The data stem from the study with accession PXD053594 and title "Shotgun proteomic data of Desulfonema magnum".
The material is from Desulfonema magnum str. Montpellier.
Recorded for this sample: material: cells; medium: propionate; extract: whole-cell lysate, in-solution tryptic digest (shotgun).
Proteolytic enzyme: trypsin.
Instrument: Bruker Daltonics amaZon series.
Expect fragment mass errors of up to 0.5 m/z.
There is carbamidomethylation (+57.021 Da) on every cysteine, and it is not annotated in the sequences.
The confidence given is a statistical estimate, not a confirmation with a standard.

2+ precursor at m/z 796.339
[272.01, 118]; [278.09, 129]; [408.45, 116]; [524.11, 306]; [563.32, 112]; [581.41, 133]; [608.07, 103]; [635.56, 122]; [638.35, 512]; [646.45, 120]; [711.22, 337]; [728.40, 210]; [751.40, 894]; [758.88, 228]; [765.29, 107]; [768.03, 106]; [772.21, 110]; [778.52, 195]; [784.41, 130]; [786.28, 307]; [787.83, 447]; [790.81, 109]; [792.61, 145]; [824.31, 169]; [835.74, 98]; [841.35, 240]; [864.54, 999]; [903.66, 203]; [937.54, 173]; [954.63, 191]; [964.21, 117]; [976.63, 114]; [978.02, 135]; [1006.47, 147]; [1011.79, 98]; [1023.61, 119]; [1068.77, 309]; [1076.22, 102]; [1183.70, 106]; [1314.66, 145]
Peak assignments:
278.09: b2
524.11: b4 or y4
563.32: b5-H2O
581.41: b5
638.35: y5
711.22: b6-NH3
728.40: b6
751.40: y6
787.83: precursor-H2O++
824.31: b7-NH3
841.35: b7
864.54: y7
937.54: b8-NH3
954.63: b8
1011.79: y8
1068.77: y9
1183.70: y10 or b10
1314.66: y11
Ranking:
* YNMDGFIINDFDK: almost certain, 99%
Elemental formula: C72H102N16O23S
Calculated monoisotopic mass: 1590.7024 Da
Bonds covered: 6 of 12
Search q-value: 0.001
Protein match: Quinone interacting membrane bound oxidoreductase, subunit A (qmoA, A0A975BUM0)
Position in protein: 371-383
Order not shown by the fragments: Y1-N2, M3-D4, N9-K13